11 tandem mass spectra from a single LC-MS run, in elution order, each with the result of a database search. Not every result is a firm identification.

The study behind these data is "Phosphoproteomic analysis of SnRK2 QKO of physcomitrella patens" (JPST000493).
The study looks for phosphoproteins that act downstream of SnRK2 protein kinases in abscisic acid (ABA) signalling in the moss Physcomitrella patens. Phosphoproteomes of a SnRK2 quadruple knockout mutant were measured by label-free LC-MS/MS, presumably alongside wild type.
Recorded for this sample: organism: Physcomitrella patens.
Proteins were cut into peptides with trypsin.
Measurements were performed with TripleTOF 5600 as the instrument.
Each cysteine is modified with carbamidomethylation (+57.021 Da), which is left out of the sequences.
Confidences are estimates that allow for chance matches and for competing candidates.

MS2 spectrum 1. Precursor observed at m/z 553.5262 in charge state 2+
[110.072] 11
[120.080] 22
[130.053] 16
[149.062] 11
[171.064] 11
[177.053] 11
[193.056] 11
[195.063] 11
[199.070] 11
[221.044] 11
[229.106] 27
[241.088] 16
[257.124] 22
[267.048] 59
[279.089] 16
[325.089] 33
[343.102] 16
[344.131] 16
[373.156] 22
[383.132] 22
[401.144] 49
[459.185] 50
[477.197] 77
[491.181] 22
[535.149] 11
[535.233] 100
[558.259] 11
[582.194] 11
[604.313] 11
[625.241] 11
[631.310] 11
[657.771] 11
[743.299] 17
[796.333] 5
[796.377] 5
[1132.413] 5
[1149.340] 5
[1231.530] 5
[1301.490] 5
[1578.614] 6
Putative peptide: none found

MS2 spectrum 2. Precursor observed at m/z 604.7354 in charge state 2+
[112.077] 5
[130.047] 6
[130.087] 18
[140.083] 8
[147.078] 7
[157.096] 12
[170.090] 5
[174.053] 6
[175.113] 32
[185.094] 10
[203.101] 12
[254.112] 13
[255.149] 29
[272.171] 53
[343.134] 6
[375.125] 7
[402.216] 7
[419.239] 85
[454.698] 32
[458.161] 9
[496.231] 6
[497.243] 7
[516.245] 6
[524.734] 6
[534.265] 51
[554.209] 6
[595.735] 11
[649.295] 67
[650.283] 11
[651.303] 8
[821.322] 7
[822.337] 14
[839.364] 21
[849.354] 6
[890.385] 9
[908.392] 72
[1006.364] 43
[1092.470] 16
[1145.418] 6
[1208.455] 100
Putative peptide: unassigned

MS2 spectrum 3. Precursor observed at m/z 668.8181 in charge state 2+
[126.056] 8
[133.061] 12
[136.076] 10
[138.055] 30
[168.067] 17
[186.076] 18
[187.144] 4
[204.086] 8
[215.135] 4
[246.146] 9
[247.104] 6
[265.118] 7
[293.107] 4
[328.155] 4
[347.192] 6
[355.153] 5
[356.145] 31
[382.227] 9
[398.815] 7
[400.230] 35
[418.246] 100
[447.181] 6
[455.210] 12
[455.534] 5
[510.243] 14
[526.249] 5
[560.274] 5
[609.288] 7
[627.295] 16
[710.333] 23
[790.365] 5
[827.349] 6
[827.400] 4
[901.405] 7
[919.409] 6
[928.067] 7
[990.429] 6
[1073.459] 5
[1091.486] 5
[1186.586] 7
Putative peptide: unknown

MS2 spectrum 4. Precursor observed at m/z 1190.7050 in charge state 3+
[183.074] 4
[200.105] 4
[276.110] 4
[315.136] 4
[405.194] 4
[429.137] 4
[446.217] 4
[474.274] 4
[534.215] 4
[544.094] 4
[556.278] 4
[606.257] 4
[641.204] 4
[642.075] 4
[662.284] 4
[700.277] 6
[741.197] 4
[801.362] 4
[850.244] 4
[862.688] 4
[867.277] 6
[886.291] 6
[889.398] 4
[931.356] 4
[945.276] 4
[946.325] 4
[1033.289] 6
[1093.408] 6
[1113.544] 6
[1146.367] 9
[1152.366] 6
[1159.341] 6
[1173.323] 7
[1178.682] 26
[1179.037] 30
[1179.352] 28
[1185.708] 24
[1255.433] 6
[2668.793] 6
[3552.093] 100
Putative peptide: not identified

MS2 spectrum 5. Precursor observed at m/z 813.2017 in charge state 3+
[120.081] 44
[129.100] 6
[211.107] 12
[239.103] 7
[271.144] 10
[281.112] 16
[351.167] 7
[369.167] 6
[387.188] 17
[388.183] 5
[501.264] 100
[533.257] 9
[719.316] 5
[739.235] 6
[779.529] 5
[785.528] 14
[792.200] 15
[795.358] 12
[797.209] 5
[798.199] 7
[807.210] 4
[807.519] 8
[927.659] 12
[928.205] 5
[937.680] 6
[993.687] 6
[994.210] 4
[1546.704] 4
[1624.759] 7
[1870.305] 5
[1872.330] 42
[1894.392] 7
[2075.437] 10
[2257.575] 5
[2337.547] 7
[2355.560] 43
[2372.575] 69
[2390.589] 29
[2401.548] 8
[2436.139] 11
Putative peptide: unknown

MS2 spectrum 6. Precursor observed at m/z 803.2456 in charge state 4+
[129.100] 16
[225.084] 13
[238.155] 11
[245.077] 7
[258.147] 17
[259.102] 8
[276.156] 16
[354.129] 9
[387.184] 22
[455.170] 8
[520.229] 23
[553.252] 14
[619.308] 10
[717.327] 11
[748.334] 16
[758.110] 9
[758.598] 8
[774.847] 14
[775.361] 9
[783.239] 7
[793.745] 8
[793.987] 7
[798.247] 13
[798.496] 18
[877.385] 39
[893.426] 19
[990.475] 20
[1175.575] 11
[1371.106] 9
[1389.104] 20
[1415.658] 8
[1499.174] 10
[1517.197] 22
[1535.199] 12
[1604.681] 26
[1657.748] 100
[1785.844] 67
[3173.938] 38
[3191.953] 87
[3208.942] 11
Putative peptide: no peptide assigned

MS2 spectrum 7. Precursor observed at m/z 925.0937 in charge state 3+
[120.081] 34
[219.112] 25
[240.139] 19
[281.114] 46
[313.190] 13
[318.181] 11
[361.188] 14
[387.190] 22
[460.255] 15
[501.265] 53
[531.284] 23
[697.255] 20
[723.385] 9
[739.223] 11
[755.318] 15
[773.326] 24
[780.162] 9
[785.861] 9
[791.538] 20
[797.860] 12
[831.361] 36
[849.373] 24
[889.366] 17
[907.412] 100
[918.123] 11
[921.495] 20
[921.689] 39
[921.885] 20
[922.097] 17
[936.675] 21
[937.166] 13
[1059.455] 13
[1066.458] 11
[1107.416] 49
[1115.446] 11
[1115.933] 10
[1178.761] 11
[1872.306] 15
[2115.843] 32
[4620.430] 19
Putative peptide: no reliable match

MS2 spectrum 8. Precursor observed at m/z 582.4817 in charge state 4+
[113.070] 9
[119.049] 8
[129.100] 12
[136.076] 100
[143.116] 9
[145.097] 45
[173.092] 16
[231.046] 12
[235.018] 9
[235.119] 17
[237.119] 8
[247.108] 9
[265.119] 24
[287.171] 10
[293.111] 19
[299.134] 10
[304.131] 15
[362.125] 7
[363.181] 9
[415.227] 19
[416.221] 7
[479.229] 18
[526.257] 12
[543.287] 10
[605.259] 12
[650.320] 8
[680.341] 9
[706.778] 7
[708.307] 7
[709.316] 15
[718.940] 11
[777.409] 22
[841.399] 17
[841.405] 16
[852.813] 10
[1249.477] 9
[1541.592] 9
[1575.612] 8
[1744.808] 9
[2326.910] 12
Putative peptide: not identified

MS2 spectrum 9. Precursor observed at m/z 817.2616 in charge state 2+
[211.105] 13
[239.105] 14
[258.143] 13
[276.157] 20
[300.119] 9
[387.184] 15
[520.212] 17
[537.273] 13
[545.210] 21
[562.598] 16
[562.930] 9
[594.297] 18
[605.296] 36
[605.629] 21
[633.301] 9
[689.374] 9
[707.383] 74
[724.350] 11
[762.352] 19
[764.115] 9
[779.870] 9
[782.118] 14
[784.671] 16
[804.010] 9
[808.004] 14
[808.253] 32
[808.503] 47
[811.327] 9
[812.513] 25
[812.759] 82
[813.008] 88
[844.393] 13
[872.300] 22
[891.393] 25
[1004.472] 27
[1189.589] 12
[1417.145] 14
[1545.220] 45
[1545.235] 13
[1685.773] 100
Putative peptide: unassigned

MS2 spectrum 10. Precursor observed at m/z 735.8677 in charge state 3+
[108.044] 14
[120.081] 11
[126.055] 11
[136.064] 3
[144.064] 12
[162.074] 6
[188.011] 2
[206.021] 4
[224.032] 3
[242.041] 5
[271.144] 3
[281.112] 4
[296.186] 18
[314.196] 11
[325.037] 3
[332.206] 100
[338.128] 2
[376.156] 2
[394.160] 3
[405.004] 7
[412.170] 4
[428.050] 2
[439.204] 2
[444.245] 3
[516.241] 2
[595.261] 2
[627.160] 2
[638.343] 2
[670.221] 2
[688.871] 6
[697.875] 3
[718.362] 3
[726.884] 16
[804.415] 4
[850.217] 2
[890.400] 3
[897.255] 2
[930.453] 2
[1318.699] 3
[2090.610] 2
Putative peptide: not identified

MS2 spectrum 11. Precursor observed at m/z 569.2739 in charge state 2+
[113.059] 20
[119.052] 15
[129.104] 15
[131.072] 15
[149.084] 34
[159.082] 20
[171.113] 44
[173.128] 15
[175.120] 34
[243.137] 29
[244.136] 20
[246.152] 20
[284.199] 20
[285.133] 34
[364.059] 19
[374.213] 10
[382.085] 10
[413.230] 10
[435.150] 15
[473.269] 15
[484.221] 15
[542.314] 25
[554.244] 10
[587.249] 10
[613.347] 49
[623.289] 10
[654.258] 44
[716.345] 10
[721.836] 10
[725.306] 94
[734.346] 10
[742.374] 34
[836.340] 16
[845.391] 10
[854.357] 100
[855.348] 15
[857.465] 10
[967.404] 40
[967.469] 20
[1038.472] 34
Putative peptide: unidentified